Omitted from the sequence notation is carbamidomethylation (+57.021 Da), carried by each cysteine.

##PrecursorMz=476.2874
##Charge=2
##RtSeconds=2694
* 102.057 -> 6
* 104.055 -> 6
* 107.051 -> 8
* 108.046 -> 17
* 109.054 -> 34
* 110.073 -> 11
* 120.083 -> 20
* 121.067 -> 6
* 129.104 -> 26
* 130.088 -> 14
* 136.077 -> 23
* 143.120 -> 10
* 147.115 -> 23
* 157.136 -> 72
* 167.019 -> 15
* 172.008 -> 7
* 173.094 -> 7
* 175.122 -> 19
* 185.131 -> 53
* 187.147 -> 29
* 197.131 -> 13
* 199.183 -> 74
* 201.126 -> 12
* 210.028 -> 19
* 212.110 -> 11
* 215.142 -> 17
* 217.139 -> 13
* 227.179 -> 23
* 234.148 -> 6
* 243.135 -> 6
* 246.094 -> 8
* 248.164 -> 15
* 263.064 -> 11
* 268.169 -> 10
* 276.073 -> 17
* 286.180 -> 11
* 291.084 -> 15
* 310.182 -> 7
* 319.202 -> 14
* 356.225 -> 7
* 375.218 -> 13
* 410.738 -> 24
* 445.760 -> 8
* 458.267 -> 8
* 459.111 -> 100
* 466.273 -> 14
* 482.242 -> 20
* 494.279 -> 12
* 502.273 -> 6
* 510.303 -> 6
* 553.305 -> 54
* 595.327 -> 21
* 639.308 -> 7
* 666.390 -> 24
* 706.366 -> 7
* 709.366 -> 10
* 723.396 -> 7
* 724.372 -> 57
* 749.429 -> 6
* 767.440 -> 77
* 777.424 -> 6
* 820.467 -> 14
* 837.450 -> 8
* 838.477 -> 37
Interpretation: LATLSFATK
Est. probability: 99%
Elemental formula: C44H74N10O13
Monoisotopic mass: 950.5437 Da
Mass error: +17.4 ppm
Matched intensity: 41%
Bond coverage: 8 of 8
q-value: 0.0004
Protein's organism: Carnobacterium maltaromaticum
Observed mass: 950.560 Da
Matched peaks:
ion	m/z
immonium F	120.08
y1-H2O	129.10
y1-NH3	130.09
y1	147.12
a2	157.14
b2	185.13
y2	248.16
b3-H2O	268.17
b3	286.18
y3	319.20
y7-H2O 2+	375.22
y8-H2O 2+	410.74
y4	466.27
y5	553.31
y6	666.39
y7-H2O	749.43
y7	767.44
y8-H2O	820.47
y8	838.48

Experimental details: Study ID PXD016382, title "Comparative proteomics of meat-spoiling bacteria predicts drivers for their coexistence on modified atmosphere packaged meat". Conditions of this sample: material: bacterial cells; medium: meat simulation medium; time: exponential growth phase. Digestion enzyme: trypsin. Note that the data were acquired on Q Exactive HF-X with HCD fragmentation.